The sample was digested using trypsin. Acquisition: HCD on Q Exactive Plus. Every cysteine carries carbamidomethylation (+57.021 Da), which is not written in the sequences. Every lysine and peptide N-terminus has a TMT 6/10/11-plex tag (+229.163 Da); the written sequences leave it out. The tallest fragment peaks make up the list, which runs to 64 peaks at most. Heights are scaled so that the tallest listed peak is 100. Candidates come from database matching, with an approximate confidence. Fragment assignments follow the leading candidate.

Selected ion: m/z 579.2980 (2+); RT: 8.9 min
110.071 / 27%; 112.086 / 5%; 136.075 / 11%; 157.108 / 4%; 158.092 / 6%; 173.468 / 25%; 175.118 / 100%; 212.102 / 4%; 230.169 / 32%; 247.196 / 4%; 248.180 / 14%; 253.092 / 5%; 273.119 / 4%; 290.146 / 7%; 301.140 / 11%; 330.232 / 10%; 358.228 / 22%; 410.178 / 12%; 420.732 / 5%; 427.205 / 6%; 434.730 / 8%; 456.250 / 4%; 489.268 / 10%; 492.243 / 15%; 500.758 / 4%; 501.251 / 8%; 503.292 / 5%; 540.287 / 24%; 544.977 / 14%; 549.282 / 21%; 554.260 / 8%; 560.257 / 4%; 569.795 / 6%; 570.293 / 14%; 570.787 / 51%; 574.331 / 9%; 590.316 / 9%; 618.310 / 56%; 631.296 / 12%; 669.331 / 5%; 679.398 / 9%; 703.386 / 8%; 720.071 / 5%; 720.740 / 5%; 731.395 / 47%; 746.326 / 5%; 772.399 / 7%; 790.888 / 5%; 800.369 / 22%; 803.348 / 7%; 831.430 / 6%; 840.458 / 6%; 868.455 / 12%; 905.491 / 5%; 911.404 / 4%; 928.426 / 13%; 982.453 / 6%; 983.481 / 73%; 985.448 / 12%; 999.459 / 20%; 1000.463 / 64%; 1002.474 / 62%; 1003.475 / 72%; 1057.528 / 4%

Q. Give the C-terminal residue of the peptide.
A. Arginine (R).

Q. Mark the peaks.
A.
175.118: y1
290.146: y2
427.205: y3
540.287: y4
669.331: y5
800.369: y6
358.228: b1
489.268: b2
618.310: b3
731.395: b4
868.455: b5
434.730: b5^2
983.481: b6
492.243: b6^2
157.108: y1-H2O
158.092: y1-NH3
273.119: y2-NH3
410.178: y3-NH3
330.232: a1
590.316: a3
840.458: a5
570.293: prec-H2O^2
570.787: prec-NH3^2
253.092: int HD
110.071: imm H
112.086: imm R-NH3
230.169: whole tag

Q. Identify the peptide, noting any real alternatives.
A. QMELHDR
Match confidence: confident
Could also be: none found

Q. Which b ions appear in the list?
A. b1, b2, b3, b4, b5 and b6.

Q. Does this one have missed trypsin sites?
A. None present.

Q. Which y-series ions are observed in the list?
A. y1, y2, y3, y4, y5 and y6.

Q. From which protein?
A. Peroxisomal targeting signal receptor (CTHT_0008970, G0S072, Chaetomium thermophilum), residues 214 to 220.